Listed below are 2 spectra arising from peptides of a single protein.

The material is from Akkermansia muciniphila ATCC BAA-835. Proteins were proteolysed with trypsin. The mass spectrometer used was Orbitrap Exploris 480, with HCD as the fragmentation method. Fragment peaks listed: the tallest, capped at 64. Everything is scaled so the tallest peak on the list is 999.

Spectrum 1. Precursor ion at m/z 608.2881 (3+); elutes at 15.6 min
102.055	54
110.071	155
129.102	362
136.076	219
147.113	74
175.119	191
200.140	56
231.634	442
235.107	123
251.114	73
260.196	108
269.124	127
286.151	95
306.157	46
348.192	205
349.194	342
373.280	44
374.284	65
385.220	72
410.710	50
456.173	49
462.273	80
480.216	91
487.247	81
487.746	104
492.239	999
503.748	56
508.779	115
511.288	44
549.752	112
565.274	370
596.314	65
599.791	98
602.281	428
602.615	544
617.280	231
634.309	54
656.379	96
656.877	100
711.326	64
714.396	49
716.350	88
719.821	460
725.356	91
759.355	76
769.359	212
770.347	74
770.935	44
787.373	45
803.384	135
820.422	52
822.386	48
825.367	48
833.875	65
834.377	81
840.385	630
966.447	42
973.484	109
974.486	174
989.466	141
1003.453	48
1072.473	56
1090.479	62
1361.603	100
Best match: ERVPNEDYSVGDRMR
ID confidence: 99%
Other contenders: n/a
What each peak is:
175.119  y1
306.157  y2
231.634  y3²⁺
634.309  y5
410.710  y7²⁺
492.239  y8²⁺
549.752  y9²⁺
719.821  y12²⁺
480.216  y12³⁺
769.359  y13²⁺
565.274  y14³⁺
286.151  b2
385.220  b3
596.314  b5
725.356  b6
840.385  b7
1003.453  b8
1090.479  b9
1361.603  b12
759.355  b13²⁺
617.280  y5-NH3
716.350  y6-NH3
803.384  y7-NH3
966.447  y8-NH3
269.124  b2-NH3
1072.473  b9-H2O
102.055  a1
602.281  precursor-H2O³⁺
602.615  precursor-NH3³⁺
456.173  internal-PNED
136.076  immonium Y

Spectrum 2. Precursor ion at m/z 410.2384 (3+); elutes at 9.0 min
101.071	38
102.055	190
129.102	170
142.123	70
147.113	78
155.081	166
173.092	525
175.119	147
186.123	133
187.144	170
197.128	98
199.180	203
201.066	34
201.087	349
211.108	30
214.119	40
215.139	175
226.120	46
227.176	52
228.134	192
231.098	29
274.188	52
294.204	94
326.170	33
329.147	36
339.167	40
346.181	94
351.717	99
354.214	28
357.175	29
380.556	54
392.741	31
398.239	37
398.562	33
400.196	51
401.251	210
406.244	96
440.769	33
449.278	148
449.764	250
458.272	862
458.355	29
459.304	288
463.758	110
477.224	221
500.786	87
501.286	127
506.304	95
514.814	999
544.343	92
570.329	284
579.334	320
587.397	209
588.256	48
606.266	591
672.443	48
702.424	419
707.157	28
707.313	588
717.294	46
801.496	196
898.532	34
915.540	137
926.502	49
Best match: AEINVDKGKVR
ID confidence: 99%
Other contenders: n/a
What each peak is:
175.119  y1
274.188  y2
459.304  y4
587.397  y5
294.204  y5²⁺
702.424  y6
351.717  y6²⁺
801.496  y7
401.251  y7²⁺
915.540  y8
458.272  y8²⁺
514.814  y9²⁺
579.334  y10²⁺
201.087  b2
392.741  y7-NH3²⁺
449.764  y8-NH3²⁺
506.304  y9-NH3²⁺
570.329  y10-H2O²⁺
173.092  a2
186.123  internal-KG
214.119  internal-NV
228.134  internal-IN
329.147  internal-NVD
339.167  internal-EIN-H2O
357.175  internal-EIN
102.055  immonium E
Likely also present: ITEMGNR (2+, m/z 410.70): b2 215.139, y3 346.181, y4 477.224, y5 606.266, y6 707.313

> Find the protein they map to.
Transcription termination/antitermination protein NusA (nusA, B2UQQ4).

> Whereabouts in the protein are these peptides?
AEINVDKGKVR (50-60), ERVPNEDYSVGDRMR (170-184).

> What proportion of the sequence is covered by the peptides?
A total of 26 of 431 residues (6%).